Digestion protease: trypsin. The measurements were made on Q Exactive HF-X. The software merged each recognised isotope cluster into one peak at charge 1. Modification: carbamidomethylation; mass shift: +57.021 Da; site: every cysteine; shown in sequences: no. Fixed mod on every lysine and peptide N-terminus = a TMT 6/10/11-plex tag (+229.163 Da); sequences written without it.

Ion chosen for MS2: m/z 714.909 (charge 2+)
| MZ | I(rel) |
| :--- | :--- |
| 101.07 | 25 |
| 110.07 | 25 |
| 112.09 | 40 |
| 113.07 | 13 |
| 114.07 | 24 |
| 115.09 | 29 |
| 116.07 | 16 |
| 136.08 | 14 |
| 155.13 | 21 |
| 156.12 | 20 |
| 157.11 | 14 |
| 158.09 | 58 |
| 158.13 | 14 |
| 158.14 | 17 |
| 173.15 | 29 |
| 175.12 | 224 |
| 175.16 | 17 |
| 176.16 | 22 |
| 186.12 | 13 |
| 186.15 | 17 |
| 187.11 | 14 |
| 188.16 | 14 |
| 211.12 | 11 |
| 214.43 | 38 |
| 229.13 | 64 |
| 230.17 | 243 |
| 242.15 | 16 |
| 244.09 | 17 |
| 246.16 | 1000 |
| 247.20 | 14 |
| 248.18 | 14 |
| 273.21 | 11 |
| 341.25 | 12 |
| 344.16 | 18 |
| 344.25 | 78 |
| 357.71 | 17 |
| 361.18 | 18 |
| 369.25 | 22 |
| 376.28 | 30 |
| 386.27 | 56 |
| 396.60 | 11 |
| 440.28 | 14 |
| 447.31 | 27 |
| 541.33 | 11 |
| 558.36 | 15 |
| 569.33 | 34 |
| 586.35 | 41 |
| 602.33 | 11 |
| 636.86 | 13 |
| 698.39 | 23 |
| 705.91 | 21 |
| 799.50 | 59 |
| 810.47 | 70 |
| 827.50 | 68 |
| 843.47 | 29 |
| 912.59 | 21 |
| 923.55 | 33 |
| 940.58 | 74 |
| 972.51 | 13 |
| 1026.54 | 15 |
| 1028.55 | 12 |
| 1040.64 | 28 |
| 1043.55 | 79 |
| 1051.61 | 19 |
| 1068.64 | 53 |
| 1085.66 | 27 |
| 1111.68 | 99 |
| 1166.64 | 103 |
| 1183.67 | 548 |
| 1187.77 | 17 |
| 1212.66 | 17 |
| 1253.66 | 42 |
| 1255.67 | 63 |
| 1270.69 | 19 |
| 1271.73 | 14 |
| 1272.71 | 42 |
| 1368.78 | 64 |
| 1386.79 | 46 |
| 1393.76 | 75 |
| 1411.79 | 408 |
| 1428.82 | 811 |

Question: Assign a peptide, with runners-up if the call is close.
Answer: {"RAEQLLQDAR": "99%"}

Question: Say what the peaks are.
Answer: 175.12 = y1, 246.16 = y2, 361.18 = y3, 602.33 = y5, 843.47 = y7, 972.51 = y8, 1043.55 = y9, 386.27 = b1, 586.35 = b3, 827.50 = b5, 940.58 = b6, 1068.64 = b7, 1183.67 = b8, 157.11 = y1-H2O, 158.09 = y1-NH3, 229.13 = y2-NH3, 344.16 = y3-NH3, 698.39 = y6-NH3, 440.28 = b2-NH3, 569.33 = b3-NH3, 810.47 = b5-NH3, 923.55 = b6-NH3, 1051.61 = b7-NH3, 1166.64 = b8-NH3, 558.36 = a3, 799.50 = a5, 912.59 = a6, 1040.64 = a7, 705.91 = precursor-H2O++, 1428.82 = precursor, 242.15 = internal QL, 244.09 = internal QD, 101.07 = Imm-Q, 112.09 = Imm-R-NH3, 230.17 = cleaved tag

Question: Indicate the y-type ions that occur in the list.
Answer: y1, y2, y3, y5, y7, y8 and y9.

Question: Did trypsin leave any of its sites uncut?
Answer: Cleavage did not occur after R1; the total is 1.